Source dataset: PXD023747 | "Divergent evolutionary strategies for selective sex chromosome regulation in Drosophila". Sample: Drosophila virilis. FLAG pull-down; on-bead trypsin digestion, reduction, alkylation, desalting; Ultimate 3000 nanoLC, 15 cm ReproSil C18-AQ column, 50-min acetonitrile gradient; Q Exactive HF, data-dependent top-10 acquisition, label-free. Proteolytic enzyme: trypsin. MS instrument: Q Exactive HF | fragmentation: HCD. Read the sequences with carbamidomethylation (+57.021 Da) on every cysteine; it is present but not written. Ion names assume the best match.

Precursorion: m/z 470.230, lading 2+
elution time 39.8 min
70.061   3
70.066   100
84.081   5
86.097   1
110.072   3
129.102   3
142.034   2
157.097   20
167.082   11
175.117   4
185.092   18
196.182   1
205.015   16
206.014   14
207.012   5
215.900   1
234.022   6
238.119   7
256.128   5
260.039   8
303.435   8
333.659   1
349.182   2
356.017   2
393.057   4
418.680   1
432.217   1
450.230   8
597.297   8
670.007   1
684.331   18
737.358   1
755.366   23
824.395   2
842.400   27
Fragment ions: 175.117 y1, 349.182 y3, 450.230 y4, 597.297 y5, 684.331 y6, 755.366 y7, 842.400 y8, 185.092 b2, 256.128 b3, 432.217 y4-18, 333.659 y6-18(2+), 737.358 y7-18, 824.395 y8-18, 167.082 b2-18, 238.119 b3-18, 157.097 a2, 70.066 Imm-P
Candidates, best first:
1. PSASFTSSR, firm
Calculated mass: 938.4458 Da | Explained intensity: 75% | Protein match: F-box only protein 11 (Dvir\GJ24169, B4M170) | Protein positions: 2-10 | Species: Drosophila virilis | Order not fixed by the main ion series: none